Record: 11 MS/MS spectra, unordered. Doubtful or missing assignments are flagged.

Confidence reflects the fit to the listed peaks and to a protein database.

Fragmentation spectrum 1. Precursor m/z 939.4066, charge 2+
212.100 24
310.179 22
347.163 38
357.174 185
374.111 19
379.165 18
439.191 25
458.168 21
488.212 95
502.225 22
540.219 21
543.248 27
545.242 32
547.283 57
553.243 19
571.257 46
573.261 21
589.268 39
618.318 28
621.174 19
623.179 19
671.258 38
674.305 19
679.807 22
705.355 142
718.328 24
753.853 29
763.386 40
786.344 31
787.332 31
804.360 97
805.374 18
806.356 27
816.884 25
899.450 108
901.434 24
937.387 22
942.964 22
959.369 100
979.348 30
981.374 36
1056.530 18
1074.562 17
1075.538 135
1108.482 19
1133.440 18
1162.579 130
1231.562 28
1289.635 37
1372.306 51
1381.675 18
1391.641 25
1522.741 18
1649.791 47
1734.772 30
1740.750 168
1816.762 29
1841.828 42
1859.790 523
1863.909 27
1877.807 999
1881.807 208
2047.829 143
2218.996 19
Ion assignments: none
Interpretation: no confident match
Precursor neutral mass: 1876.799 Da

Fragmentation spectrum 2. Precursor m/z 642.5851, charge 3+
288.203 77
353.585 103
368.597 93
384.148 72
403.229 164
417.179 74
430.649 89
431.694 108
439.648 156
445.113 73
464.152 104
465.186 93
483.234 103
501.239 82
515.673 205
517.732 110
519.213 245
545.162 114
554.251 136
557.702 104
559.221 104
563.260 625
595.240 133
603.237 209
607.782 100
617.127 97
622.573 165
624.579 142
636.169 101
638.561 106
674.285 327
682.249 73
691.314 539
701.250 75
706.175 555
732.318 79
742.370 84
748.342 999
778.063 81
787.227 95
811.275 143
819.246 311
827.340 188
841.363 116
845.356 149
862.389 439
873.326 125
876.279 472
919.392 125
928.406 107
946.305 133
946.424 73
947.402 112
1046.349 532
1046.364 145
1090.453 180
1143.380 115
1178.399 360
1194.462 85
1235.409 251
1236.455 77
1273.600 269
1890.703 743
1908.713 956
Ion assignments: 288.203 -> y(2)+ +IR; 403.229 -> y(3)+ +D; 563.260 -> y(4)+ +C[+57.0215]; 691.314 -> y(5)+ +Q; 748.342 -> y(6)+ +G; 862.389 -> y(7)+ +N; 431.694 -> y(7)++; 554.251 -> y(10)++ +GST; 706.175 -> b(5)+; 353.585 -> b(5)++; 819.246 -> b(6)+ +L; 876.279 -> b(7)+ +G; 1178.399 -> b(10)+ +STN; 1235.409 -> b(11)+ +G; 682.249 -> b(12)++ +Q; 674.285 -> y(5)-NH3+; 845.356 -> y(7)-NH3+; 1090.453 -> y(10)-NH3+; 1273.600 -> y(12)-H2O+; 617.127 -> b(4)-H2O+; 1046.349 -> b(9)-H2O+; 811.275 -> b(14)-NH3++
Interpretation: C[+119.0041]DC[+57.0215]HALGSTNGQC[+57.0215]DIR
Assignment confidence: good, 85%
Also possible: anything else - speculative, 15%
Matched intensity: 52%; Bonds covered: 9 of 15; Protein: Laminin subunit gamma-1 (LAMC1, P11047); Location: 935-950; Species: Homo sapiens; Precursor neutral mass: 1924.733 Da

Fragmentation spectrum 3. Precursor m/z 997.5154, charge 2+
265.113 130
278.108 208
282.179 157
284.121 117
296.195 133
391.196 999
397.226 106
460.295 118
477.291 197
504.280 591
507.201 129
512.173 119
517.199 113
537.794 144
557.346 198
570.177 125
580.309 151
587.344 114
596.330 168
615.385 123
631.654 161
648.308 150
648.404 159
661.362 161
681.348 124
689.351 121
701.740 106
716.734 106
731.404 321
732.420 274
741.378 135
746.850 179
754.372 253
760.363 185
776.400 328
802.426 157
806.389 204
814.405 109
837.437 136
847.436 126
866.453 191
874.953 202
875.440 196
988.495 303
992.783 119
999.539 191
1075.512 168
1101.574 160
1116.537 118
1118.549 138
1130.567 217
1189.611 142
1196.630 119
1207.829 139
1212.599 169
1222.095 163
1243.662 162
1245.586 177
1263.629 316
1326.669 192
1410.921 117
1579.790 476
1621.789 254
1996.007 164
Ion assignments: 731.404 -> y(7)+; 802.426 -> y(14)++; 278.108 -> b(2)+ +YN; 391.196 -> b(3)+ +I; 504.280 -> b(4)+ +L; 1116.537 -> b(9)+; 1263.629 -> b(10)+ +F; 754.372 -> b(12)++ +PF; 874.953 -> b(15)++ +ALG; 1118.549 -> y(10)-H2O+; 837.437 -> b(14)-H2O++; 988.495 -> precursor-H2O++
Interpretation: YNILPEKEEFPFALGVQ
Assignment confidence: tentative, 60%
Also possible: anything else - tentative, 40%
Precursor neutral mass: 1993.016 Da

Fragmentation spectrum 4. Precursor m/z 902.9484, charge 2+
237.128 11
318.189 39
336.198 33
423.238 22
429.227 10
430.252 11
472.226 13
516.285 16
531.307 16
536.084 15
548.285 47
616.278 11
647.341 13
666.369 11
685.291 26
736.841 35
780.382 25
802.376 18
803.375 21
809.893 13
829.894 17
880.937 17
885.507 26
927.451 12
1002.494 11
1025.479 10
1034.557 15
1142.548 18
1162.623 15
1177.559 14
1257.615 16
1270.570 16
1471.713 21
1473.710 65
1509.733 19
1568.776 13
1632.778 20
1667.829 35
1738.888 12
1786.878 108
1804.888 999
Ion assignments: 548.285 -> y(4)+; 685.291 -> y(5)+ +D[+21.9819]; 1568.776 -> y(14)+; 1667.829 -> y(15)+ +V; 336.198 -> b(3)+ +HVV; 423.238 -> b(4)+ +S; 780.382 -> b(7)+ +LED; 1257.615 -> b(12)+; 736.841 -> b(14)++ +SQ; 829.894 -> b(15)++ +W; 318.189 -> b(3)-H2O+; 647.341 -> b(6)-H2O+; 516.285 -> b(10)-H2O++; 1804.888 -> precursor+
Interpretation: HVVSLEDVGLADSQWK + a sodium ion in place of a proton (+21.982 Da) (site open)
Assignment confidence: good, 90%
Protein: Thrombospondin-2 (THBS2, P35442); Location: 135-150; Species: Homo sapiens; Precursor neutral mass: 1803.882 Da

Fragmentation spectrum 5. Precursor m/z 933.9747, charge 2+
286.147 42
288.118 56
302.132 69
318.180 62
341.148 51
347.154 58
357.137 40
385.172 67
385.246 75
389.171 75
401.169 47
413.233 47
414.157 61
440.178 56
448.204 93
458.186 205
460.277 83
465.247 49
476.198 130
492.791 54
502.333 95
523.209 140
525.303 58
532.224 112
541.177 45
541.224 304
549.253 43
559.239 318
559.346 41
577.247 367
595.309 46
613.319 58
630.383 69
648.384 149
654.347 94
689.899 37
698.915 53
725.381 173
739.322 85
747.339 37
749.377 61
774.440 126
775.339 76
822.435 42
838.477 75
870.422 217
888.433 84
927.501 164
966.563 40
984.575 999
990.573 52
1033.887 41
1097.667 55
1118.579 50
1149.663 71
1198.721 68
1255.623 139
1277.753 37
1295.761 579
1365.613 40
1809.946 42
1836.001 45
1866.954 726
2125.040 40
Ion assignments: none
Interpretation: unknown
Precursor neutral mass: 1865.935 Da

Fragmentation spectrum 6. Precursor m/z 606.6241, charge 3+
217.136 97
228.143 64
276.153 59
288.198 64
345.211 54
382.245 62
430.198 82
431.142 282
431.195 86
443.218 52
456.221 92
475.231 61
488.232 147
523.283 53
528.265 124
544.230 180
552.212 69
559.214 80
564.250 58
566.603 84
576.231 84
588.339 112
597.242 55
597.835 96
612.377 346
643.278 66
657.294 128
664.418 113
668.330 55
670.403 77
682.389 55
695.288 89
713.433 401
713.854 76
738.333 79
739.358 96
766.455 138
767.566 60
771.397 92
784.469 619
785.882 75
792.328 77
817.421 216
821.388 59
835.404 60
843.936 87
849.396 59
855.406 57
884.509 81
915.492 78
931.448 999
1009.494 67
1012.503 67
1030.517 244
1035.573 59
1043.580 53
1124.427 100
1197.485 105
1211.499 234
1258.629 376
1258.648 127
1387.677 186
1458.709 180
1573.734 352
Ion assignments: 276.153 -> y(2)+ +EK; 488.232 -> y(4)+ +PD; 931.448 -> y(8)+; 1030.517 -> y(9)+ +V; 1258.629 -> y(11)+ +DI; 1387.677 -> y(12)+ +E; 1458.709 -> y(13)+ +A; 1573.734 -> y(14)+ +D; 431.195 -> b(4)+; 1012.503 -> y(9)-H2O+; 835.404 -> y(15)-NH3++; 217.136 -> a(2)+; 431.142 -> DAED internal
Interpretation: MLDAEDIVN[+0.9840]TARPDEK
Assignment confidence: good, 90%
Matched intensity: 36%; Bonds covered: 8 of 15; Protein: Alpha-actinin-4 (ACTN4, O43707); Location: 240-255; Species: Homo sapiens; Precursor neutral mass: 1816.850 Da

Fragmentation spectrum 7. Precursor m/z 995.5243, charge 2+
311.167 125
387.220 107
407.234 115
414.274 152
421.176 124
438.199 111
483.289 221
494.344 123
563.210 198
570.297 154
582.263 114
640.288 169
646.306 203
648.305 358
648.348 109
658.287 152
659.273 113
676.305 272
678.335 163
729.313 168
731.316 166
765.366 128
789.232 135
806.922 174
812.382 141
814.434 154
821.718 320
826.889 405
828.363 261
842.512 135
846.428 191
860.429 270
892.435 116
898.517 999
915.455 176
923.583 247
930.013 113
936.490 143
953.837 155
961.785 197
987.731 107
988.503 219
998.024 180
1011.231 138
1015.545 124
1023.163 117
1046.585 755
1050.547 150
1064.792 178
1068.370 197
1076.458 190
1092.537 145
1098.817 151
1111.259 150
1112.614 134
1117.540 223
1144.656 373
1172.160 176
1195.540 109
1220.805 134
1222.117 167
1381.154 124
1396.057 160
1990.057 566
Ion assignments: 898.517 -> y(8)+; 1144.656 -> y(10)+ +VF; 930.013 -> y(17)++; 563.210 -> b(5)+; 676.305 -> b(6)+ +L; 1092.537 -> b(10)+; 658.287 -> b(6)-H2O+; 659.273 -> b(6)-NH3+; 729.313 -> b(7)-H2O+; 648.305 -> a(6)+; 1990.057 -> precursor+
Interpretation: MTN[+0.9840]TNLAVVFGPNLLWAK
Assignment confidence: speculative, 35%
Also possible: MTNTN[+0.9840]LAVVFGPNLLWAK - speculative, 25%; anything else - tentative, 40%
The site of the modification is ambiguous.
Precursor neutral mass: 1989.034 Da

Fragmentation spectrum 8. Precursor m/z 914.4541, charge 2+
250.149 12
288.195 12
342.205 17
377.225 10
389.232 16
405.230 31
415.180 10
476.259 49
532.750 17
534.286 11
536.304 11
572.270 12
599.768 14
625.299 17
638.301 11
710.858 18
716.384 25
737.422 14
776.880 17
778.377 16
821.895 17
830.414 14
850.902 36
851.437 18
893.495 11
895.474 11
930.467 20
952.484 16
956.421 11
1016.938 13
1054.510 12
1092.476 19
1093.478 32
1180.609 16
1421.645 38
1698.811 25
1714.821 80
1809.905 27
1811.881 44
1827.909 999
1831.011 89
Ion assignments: none
Interpretation: not identified
Precursor neutral mass: 1826.894 Da

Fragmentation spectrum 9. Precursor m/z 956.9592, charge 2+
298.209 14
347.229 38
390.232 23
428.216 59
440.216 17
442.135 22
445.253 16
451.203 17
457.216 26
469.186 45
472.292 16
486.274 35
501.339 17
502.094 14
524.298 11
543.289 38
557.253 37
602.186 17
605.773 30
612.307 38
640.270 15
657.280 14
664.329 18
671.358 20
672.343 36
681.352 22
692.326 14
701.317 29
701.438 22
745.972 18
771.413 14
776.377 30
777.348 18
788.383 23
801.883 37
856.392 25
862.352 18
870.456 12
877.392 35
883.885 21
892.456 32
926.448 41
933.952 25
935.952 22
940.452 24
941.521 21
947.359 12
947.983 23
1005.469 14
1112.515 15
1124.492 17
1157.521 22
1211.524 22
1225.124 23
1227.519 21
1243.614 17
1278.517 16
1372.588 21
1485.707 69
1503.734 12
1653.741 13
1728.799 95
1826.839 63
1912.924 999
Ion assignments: 347.229 -> y(3)+ +SIK; 771.413 -> y(6)+ +NYF; 870.456 -> y(7)+ +V; 1485.707 -> y(12)+; 1728.799 -> y(14)+ +QD; 428.216 -> b(4)+; 692.326 -> b(6)+ +LE[+21.9819]; 1653.741 -> b(14)+; 856.392 -> y(14)-NH3++; 1124.492 -> b(10)-H2O+; 664.329 -> a(6)+; 1912.924 -> precursor+
Interpretation: IAQDLEMYGVNYFSIK and a sodium ion in place of a proton (+21.982 Da), position not fixed by the fragments
Assignment confidence: tentative, 40%
Also possible: anything else - tentative, 60%
Precursor neutral mass: 1911.904 Da

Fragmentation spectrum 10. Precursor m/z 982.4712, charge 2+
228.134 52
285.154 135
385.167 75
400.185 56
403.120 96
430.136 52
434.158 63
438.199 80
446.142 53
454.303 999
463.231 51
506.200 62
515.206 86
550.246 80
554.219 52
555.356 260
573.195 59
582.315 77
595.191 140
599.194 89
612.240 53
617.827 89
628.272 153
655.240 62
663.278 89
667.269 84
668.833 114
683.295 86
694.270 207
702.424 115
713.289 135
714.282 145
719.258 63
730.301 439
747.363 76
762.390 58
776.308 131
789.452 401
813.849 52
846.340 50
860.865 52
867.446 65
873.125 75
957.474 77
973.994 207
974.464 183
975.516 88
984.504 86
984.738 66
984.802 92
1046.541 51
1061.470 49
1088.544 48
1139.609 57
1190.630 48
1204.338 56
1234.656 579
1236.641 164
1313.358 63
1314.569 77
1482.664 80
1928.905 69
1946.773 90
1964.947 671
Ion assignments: 454.303 -> y(4)+; 555.356 -> y(5)+ +T; 702.424 -> y(6)+ +F; 789.452 -> y(7)+ +S; 1234.656 -> y(11)+; 617.827 -> y(11)++; 285.154 -> b(3)+ +GNI; 400.185 -> b(4)+ +D; 515.206 -> b(5)+ +N[+0.9840]; 730.301 -> b(7)+ +NT; 1061.470 -> b(10)+ +PYA
Interpretation: GNIDN[+0.9840]NTPYANSFTPPIK
Assignment confidence: fair, 80%
Also possible: GNIDNN[+0.9840]TPYANSFTPPIK - speculative, 10%
The site of the modification is ambiguous.
Protein: EGF-like repeat and discoidin I-like domain-containing protein 3 (EDIL3, O43854); Location: 273-290; Species: Homo sapiens; Precursor neutral mass: 1962.928 Da

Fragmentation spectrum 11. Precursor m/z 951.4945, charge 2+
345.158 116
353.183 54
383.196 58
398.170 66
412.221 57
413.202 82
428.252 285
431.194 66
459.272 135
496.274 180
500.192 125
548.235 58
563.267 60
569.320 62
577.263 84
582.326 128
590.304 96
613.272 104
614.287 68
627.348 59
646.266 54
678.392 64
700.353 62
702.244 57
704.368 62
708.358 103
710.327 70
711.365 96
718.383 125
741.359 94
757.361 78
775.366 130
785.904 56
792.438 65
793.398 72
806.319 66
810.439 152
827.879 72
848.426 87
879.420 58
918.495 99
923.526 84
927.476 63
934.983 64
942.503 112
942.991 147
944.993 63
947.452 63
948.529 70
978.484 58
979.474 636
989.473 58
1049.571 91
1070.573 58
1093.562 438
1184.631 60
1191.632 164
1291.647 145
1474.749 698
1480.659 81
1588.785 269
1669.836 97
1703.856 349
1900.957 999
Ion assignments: 563.267 -> y(5)+; 710.327 -> y(6)+ +F; 979.474 -> y(9)+ +PTA; 1191.632 -> y(11)+ +VL; 1474.749 -> y(14)+ +PGE; 1588.785 -> y(15)+ +N; 428.252 -> b(4)+; 582.326 -> b(6)+ +PG; 711.365 -> b(7)+ +E; 810.439 -> b(8)+ +V; 923.526 -> b(9)+ +L; 792.438 -> b(8)-H2O+; 942.503 -> precursor-H2O++; 942.991 -> precursor-NH3++; 383.196 -> PGEV internal; 398.170 -> NPGE internal
Interpretation: TVLNPGEVLPTAFEASEK
Assignment confidence: good, 90%
Matched intensity: 36%; Bonds covered: 8 of 17; Protein: Tubulointerstitial nephritis antigen-like (TINAGL1, Q9GZM7); Location: 195-212; Species: Homo sapiens; Precursor neutral mass: 1900.974 Da

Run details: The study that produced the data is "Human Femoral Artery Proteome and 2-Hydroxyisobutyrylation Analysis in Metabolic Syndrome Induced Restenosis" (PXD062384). The sample analysed here came from Homo sapiens. Proteolytic enzyme: trypsin. Which instrument? timsTOF Pro. Multiply charged fragments may be listed at their singly charged m/z, since the data were charge-deconvoluted.